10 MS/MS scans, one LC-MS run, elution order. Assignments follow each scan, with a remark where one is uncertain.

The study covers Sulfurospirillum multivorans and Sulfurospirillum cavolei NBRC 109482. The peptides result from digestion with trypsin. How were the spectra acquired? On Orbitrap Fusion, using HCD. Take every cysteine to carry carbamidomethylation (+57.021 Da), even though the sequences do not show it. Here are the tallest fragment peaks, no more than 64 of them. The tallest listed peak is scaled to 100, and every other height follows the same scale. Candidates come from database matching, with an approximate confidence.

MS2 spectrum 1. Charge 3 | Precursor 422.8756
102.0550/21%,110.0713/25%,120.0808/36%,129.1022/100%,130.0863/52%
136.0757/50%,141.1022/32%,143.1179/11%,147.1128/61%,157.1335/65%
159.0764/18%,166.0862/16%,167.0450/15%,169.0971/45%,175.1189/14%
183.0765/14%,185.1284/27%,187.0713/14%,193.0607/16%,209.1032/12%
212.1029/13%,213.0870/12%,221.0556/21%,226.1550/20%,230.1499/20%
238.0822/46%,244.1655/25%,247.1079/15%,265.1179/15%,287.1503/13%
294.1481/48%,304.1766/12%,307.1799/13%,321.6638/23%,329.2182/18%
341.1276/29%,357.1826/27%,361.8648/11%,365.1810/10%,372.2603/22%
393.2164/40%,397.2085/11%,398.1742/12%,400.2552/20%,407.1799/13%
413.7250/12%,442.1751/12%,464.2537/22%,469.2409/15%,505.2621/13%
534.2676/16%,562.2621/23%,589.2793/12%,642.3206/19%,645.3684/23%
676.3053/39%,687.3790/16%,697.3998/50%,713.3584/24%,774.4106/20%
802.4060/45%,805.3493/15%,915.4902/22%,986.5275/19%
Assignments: 147.1128 y1, 645.3684 y5, 774.4106 y6, 469.2409 y7^2, 129.1022 y1-18, 130.0863 y1-17, 589.2793 y9-17^2, 183.0765 b2-17, 102.0550 imm E, 136.0757 imm Y
Call: AQEYENIRDK with an M+1 precursor
Chance of being right: 80%
Runners-up: -

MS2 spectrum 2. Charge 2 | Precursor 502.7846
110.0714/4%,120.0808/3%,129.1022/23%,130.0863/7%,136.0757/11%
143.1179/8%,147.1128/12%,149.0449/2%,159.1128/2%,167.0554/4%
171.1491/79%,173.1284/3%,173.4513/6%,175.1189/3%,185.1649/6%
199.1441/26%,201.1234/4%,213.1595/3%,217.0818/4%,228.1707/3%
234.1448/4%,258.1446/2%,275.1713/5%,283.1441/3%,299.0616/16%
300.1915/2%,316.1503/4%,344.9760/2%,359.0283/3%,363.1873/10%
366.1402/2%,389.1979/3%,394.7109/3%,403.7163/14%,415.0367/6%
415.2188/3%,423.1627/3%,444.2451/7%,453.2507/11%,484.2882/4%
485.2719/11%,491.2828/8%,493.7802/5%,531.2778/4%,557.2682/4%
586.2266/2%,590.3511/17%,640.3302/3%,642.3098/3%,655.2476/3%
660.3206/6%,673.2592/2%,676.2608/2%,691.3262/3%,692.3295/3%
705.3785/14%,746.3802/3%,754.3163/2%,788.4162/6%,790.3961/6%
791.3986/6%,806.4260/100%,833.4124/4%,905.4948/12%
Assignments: 147.1128 y1, 363.1873 y3, 491.2828 y4, 590.3511 y5, 705.3785 y6, 806.4260 y7, 403.7163 y7^2, 905.4948 y8, 453.2507 y8^2, 199.1441 b2, 300.1915 b3, 415.2188 b4, 129.1022 y1-18, 130.0863 y1-17, 258.1446 y2-18, 788.4162 y7-18, 394.7109 y7-18^2, 444.2451 y8-18^2, 171.1491 a2, 493.7802 prec-18^2, 173.1284 int(VT-28), 201.1234 int(VT), 217.0818 int(TD), 228.1707 int(VK), 316.1503 int(VTD)
Call: VVTDVKSEK
Chance of being right: 99%
Runners-up: -

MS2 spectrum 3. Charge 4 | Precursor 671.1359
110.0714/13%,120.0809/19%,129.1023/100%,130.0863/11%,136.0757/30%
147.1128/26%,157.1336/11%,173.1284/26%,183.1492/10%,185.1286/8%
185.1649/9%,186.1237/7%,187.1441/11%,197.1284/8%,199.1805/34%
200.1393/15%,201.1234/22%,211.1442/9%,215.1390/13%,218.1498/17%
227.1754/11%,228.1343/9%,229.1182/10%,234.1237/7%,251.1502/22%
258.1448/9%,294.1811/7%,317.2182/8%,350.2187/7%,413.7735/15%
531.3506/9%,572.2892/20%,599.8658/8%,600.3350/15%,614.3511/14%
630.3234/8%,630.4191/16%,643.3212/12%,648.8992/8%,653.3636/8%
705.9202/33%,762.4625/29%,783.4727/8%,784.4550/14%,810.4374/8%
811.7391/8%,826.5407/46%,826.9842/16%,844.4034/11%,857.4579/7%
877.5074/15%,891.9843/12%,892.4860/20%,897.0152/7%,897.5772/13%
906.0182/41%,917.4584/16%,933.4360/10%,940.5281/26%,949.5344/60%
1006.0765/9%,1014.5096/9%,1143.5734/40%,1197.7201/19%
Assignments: 147.1128 y1, 218.1498 y2, 317.2182 y3, 531.3506 y5, 630.4191 y6, 826.5407 y8, 413.7735 y8^2, 897.5772 y9, 1197.7201 y12, 648.8992 y13^2, 705.9202 y14^2, 762.4625 y15^2, 826.9842 y16^2, 877.5074 y17^2, 906.0182 y18^2, 949.5344 y19^2, 1006.0765 y20^2, 600.3350 b6, 784.4550 b8, 129.1023 y1-18, 130.0863 y1-17, 200.1393 y2-18, 201.1234 y2-17, 897.0152 y18-18^2, 940.5281 y19-18^2, 653.3636 b7-18, 157.1336 int(AL-28), 185.1286 int(AL), 186.1237 int(KG), 187.1441 int(TL-28), 197.1284 int(PV), 215.1390 int(TL), 228.1343 int(IN), 258.1448 int(SVA)
Call: LKGN(+0.98)SVALSGTEINVGDKAPVVTLVAK
Chance of being right: 65%
Runners-up: LKGNSVALSGTEINVGDKAPVVTLVAK with an M+1 precursor - 25%
The 1 Da shift has two readings: isotope or deamidation.

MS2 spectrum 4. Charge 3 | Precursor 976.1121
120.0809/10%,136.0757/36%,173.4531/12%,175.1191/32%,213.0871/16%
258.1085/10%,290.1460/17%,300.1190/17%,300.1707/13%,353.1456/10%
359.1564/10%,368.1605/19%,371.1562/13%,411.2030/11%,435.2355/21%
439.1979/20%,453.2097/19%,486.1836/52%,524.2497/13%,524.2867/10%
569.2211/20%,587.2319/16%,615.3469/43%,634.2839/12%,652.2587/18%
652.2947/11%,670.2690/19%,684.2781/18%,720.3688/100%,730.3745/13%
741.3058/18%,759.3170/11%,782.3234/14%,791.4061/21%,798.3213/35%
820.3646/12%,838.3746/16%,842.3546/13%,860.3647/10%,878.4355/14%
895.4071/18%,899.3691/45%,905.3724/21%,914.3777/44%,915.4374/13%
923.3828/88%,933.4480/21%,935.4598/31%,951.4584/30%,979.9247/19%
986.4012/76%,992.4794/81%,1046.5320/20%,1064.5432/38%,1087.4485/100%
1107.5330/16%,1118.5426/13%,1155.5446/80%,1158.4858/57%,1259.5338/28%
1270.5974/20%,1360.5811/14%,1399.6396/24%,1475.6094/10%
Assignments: 175.1191 y1, 435.2355 y3, 720.3688 y6, 791.4061 y7, 878.4355 y8, 935.4598 y9, 992.4794 y10, 1155.5446 y11, 300.1707 b3-18, 120.0809 imm F, 136.0757 imm Y
Call: LFGESMMIANATGCSSIYGGSAPSTPYR with an M+1 precursor
Chance of being right: 80%
Runners-up: LFGESMMIAN(+0.98)ATGCSSIYGGSAPSTPYR - 10%
The 1 Da shift has two readings: isotope or deamidation.

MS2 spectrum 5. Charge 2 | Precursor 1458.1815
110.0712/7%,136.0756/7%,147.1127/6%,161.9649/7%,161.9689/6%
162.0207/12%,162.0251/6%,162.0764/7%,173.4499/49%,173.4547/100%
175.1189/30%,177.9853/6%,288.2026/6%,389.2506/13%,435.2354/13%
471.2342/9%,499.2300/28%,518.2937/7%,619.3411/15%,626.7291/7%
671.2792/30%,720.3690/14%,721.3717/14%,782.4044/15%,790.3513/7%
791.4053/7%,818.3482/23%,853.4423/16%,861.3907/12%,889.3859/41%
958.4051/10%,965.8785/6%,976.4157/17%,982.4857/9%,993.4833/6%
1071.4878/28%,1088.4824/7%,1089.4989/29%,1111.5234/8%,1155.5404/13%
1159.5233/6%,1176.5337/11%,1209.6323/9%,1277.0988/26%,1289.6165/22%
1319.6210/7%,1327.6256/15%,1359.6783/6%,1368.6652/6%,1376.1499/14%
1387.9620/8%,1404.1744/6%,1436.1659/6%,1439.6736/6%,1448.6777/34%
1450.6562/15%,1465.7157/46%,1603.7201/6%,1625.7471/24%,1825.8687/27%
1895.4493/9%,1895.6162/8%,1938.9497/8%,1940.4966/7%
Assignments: 175.1189 y1, 288.2026 y2, 389.2506 y3, 518.2937 y4, 619.3411 y5, 782.4044 y6, 853.4423 y7, 982.4857 y8, 1111.5234 y9, 1368.6652 y12, 1465.7157 y13, 1625.7471 y14, 1825.8687 y16, 1938.9497 y17, 1277.0988 y23^2, 1327.6256 y24^2, 1376.1499 y25^2, 499.2300 b4, 671.2792 b6, 818.3482 b7, 889.3859 b8, 976.4157 b9, 1089.4989 b10, 1176.5337 b11, 1289.6165 b12, 1603.7201 b15, 958.4051 b9-18, 1071.4878 b10-18, 471.2342 a4, 790.3513 a7, 861.3907 a8, 1448.6777 prec-18^2, 110.0712 imm H, 136.0756 imm Y
Call: YPTHGDFASISLCPGSLEEAYTETIR with an M+1 precursor
Chance of being right: 99%
Runners-up: -

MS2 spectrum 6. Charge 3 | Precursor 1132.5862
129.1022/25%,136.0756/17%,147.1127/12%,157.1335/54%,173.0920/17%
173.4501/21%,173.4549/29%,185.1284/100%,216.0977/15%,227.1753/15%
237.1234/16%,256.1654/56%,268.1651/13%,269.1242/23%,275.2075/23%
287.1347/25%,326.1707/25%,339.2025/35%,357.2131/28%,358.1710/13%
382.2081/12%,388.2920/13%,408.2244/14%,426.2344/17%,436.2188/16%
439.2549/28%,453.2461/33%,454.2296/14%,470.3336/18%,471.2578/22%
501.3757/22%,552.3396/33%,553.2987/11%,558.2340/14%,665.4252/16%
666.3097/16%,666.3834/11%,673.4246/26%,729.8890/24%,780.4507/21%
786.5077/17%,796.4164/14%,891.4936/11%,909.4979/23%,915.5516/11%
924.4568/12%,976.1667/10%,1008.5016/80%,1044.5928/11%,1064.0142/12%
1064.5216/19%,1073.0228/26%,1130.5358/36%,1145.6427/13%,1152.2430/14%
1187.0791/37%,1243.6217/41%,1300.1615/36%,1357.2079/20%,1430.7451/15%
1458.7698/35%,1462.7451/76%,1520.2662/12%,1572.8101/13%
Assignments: 147.1127 y1, 275.2075 y2, 388.2920 y3, 501.3757 y4, 673.4246 y6, 786.5077 y7, 915.5516 y8, 1044.5928 y9, 1145.6427 y10, 1458.7698 y13, 729.8890 y13^2, 1572.8101 y14, 924.4568 y17^2, 1008.5016 y19^2, 1073.0228 y20^2, 1130.5358 y21^2, 1187.0791 y22^2, 1243.6217 y23^2, 1300.1615 y24^2, 1462.7451 y27^2, 185.1284 b2, 256.1654 b3, 357.2131 b4, 471.2578 b5, 796.4164 b8, 909.4979 b9, 129.1022 y1-18, 1064.0142 y20-18^2, 1430.7451 y27-64^2, 339.2025 b4-18, 453.2461 b5-18, 454.2296 b5-17, 666.3097 b7-17, 891.4936 b9-18, 157.1335 a2, 173.0920 int(AT), 216.0977 int(TN), 227.1753 int(LL), 269.1242 int(ATN-18), 287.1347 int(ATN), 326.1707 int(PDL), 439.2549 int(PDLL), 552.3396 int(PDLLL), 558.2340 int(PAAGM(+15.99)N), 665.4252 int(PDLLLL), 1064.5216 y20-18^2 M+1
Call: ALATNPDLLLLDEPAAGM(+15.99)NPSETEELGDIIKK with an M+1 precursor
Chance of being right: 98%
Runners-up: -

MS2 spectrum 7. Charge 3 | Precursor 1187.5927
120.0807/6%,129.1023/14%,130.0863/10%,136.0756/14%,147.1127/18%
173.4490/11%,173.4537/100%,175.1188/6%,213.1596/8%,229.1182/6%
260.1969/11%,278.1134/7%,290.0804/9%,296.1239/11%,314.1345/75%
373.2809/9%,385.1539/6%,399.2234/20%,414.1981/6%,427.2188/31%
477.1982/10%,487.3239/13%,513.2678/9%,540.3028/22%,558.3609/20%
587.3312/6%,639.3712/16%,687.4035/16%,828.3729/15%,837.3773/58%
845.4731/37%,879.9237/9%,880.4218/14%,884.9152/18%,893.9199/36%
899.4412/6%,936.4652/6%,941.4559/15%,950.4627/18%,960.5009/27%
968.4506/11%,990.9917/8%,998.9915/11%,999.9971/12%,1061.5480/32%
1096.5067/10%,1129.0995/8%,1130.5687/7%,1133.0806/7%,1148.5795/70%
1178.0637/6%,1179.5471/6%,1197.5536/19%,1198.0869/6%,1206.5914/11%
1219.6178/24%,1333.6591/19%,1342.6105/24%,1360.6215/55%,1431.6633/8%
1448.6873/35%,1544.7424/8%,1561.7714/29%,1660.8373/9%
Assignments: 147.1127 y1, 260.1969 y2, 373.2809 y3, 487.3239 y4, 558.3609 y5, 687.4035 y6, 845.4731 y8, 960.5009 y9, 1061.5480 y10, 1148.5795 y11, 1219.6178 y12, 1333.6591 y13, 1448.6873 y14, 1561.7714 y15, 1660.8373 y16, 290.0804 b2, 968.4506 b8, 1096.5067 b9, 1197.5536 b10, 1360.6215 b11, 837.3773 b14^2, 893.9199 b15^2, 950.4627 b16^2, 999.9971 b17^2, 1206.5914 b21^2, 129.1023 y1-18, 130.0863 y1-17, 1130.5687 y11-18, 1431.6633 y14-17, 1544.7424 y15-17, 385.1539 b3-18, 1179.5471 b10-18, 1342.6105 b11-18, 828.3729 b14-18^2, 884.9152 b15-18^2, 941.4559 b16-18^2, 990.9917 b17-18^2, 1198.0869 b21-17^2, 213.1596 int(LV), 229.1182 int(ID), 296.1239 int(PTD-18), 314.1345 int(PTD), 414.1981 int(IDNA), 427.2188 int(PTDI), 477.1982 int(YPTD), 540.3028 int(PTDIL), 639.3712 int(PTDILV), 136.0756 imm Y
Call: ECIDSLLHQTYPTDILVIDNASTDGTEANLIK with an M+1 precursor
Chance of being right: 99%
Runners-up: -

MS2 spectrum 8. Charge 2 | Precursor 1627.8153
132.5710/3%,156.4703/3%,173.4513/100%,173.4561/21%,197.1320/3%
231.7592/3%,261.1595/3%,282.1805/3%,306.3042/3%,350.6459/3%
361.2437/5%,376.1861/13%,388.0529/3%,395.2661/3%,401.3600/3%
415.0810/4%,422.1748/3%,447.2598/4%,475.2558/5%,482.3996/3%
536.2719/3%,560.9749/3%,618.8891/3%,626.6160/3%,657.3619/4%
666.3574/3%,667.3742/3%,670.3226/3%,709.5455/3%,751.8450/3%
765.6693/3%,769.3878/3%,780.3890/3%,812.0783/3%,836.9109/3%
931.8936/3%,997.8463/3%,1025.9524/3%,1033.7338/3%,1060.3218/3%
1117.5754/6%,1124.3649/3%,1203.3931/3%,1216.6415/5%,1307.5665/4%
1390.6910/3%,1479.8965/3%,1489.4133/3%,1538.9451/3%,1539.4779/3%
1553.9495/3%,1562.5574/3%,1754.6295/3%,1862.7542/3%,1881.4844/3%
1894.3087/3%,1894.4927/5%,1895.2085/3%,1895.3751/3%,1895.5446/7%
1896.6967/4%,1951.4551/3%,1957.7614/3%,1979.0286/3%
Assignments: 361.2437 y3, 1117.5754 y10, 1216.6415 y11, 261.1595 b2, 376.1861 b3, 475.2558 b4, 667.3742 b6-18, 447.2598 a4
Call: FLDVPIAICDATSLTEAGYVGEDVENILTK with an M+1 precursor
Chance of being right: 60%
Runners-up: -

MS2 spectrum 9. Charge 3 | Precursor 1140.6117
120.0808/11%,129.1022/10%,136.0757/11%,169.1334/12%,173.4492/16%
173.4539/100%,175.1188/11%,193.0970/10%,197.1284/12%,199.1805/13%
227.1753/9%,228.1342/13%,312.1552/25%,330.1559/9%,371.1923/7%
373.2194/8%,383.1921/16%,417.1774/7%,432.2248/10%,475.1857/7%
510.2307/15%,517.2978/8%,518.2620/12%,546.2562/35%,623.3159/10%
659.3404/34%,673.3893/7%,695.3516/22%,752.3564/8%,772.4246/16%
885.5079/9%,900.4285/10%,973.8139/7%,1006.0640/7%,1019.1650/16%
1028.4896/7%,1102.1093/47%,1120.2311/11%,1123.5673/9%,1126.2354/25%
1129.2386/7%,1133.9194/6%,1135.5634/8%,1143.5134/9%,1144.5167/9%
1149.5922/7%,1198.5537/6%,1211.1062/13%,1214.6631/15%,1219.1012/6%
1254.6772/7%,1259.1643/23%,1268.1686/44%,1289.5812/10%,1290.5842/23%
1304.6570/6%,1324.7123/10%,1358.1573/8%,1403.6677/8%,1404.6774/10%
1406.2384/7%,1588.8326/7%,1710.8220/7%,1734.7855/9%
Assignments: 517.2978 y4, 673.3893 y6, 1006.0640 y19^2, 1268.1686 y24^2, 1324.7123 y25^2, 1406.2384 y26^2, 227.1753 b2, 772.4246 b7, 885.5079 b8, 129.1022 y1-18, 1259.1643 y24-18^2, 1588.8326 y30-17^2, 199.1805 a2, 136.0757 imm Y
Call: IIPVDAYIP(+15.99)GCPPHPASIIYGLTTALGVLEQK
Chance of being right: 30%
Runners-up: -

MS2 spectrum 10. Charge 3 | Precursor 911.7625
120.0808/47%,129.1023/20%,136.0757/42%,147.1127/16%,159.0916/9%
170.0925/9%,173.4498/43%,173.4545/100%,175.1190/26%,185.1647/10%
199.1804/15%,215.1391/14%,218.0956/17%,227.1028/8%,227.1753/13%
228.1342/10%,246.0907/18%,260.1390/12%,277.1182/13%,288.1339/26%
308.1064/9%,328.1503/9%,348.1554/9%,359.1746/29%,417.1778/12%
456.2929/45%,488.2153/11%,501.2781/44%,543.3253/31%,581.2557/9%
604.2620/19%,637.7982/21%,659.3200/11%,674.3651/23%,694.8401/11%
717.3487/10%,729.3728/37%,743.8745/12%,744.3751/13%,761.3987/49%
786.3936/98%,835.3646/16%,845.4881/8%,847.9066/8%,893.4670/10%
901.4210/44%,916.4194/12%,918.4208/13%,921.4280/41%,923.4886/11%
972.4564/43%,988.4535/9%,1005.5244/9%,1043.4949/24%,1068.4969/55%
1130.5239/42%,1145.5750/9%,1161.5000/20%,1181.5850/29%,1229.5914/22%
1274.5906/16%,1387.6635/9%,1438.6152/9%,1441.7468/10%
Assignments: 175.1190 y1, 456.2929 y4, 543.3253 y5, 674.3651 y6, 761.3987 y7, 921.4280 y8, 1068.4969 y9, 1181.5850 y10, 288.1339 b2, 417.1778 b3, 488.2153 b4, 835.3646 b7, 1438.6152 b12, 744.3751 y7-17, 260.1390 a2, 328.1503 int(PET), 348.1554 int(EAF), 604.2620 int(PETFE), 717.3487 int(PETFEI), 120.0808 imm F, 159.0916 imm W
Call: TWEAFEAPETFEILFCSMSPALR with an M+1 precursor
Chance of being right: 99%
Runners-up: -